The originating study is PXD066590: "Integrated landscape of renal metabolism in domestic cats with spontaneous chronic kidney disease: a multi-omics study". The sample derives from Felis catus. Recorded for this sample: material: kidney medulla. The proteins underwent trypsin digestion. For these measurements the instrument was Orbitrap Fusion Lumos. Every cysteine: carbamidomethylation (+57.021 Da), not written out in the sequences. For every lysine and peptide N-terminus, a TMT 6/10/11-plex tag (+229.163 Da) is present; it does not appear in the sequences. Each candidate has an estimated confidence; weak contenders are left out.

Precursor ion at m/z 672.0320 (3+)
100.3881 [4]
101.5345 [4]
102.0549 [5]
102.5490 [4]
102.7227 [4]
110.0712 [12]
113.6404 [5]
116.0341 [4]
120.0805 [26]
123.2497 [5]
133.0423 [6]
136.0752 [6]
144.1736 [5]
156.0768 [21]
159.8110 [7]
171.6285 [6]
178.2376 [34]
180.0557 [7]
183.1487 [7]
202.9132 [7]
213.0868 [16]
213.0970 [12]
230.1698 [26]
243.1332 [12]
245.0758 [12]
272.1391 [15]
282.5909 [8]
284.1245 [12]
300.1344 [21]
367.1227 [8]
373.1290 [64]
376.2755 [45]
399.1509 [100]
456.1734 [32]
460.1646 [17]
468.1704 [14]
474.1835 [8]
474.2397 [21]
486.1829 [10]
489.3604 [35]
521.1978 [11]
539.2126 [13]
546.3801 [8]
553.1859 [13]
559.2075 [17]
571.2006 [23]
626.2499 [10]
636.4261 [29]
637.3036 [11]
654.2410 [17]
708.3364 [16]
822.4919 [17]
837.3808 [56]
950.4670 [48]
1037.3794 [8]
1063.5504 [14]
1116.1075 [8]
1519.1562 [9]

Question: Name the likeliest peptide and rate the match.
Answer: EN[Deamidated]YAELLEDAFLK, probability 98%

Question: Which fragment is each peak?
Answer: 102.05 immonium E, 120.08 immonium F, 136.08 immonium Y, 230.17 cleaved tag, 376.28 y(1), 474.24 b(2), 489.36 y(2), 636.43 y(3), 637.30 b(3), 708.34 b(4), 822.49 y(5), 837.38 b(5), 950.47 b(6), 1063.55 b(7)